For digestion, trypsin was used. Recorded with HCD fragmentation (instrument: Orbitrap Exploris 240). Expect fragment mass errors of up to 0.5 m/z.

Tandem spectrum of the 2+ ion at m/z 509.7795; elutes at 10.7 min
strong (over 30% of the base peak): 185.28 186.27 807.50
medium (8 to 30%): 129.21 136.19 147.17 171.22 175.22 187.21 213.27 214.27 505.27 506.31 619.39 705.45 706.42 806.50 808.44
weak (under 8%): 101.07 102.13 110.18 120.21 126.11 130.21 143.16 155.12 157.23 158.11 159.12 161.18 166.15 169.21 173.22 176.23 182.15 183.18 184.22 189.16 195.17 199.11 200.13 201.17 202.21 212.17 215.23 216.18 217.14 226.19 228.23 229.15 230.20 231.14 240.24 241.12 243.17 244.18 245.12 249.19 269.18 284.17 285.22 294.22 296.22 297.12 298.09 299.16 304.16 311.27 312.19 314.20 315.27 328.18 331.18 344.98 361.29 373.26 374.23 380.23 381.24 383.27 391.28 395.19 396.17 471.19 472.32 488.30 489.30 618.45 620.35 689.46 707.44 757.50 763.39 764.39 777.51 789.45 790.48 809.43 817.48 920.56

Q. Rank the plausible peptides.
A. VITSINSER
Confidence in the match: 99%

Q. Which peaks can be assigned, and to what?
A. 157.23 -> y1-H2O+, 175.22 -> y1+, 185.28 -> a2+, 195.17 -> b2-H2O+, 213.27 -> b2+, 296.22 -> b3-H2O+, 304.16 -> y2+, 314.20 -> b3+, 383.27 -> b4-H2O+, 391.28 -> y3+, 488.30 -> y4-NH3+, 505.27 -> y4+, 618.45 -> y5+, 705.45 -> y6+, 789.45 -> y7-NH3+, 790.48 -> y7-NH3+ isotope, 806.50 -> y7+

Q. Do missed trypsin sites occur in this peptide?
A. Missed cleavages: none.

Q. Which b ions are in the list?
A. b2 and b3.

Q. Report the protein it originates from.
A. Isocitrate dehydrogenase [NAD] subunit gamma, mitochondrial (410396, A0A7M7R6P0), residues 188 to 196.